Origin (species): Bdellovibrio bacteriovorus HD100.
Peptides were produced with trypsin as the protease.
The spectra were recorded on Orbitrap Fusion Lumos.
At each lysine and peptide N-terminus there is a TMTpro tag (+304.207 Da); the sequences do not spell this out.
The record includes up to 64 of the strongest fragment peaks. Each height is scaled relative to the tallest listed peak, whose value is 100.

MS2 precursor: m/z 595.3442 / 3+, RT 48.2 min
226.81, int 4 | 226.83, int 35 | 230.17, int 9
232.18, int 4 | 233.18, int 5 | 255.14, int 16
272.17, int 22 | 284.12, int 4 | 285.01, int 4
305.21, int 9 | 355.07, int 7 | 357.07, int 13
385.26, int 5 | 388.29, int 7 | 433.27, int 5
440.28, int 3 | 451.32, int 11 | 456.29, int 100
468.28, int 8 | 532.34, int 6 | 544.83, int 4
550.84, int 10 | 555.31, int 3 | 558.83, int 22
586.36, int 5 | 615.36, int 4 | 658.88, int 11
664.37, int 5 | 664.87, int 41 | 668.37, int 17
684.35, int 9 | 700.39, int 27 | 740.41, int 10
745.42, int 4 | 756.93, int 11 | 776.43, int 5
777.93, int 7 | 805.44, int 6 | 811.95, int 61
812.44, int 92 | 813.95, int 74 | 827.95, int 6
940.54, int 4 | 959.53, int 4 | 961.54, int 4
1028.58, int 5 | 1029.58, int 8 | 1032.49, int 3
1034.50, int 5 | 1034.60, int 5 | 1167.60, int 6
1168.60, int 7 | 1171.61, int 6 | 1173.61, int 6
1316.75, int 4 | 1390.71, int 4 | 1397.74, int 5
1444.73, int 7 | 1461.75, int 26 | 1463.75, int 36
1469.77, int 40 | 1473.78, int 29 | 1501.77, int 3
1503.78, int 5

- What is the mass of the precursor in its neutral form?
  1783.011 Da, obtained as 3 × (m/z − 1.00728).

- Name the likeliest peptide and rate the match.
  YSEKPDAIPR
Confidence: high

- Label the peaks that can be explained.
  y2 = 272.17 | y3 = 385.26 | y4 = 456.29 | y6 = 668.37 | y7++ = 550.84 | y8++ = 615.36 | y9 = 1316.75 | y9++ = 658.88 | b1 = 468.28 | b2 = 555.31 | b3 = 684.35 | b4++ = 558.83 | b6++ = 664.87 | b7++ = 700.39 | b8++ = 756.93 | y2-NH3 = 255.14 | a1 = 440.28 | int(PDA) = 284.12 | cleaved tag = 305.21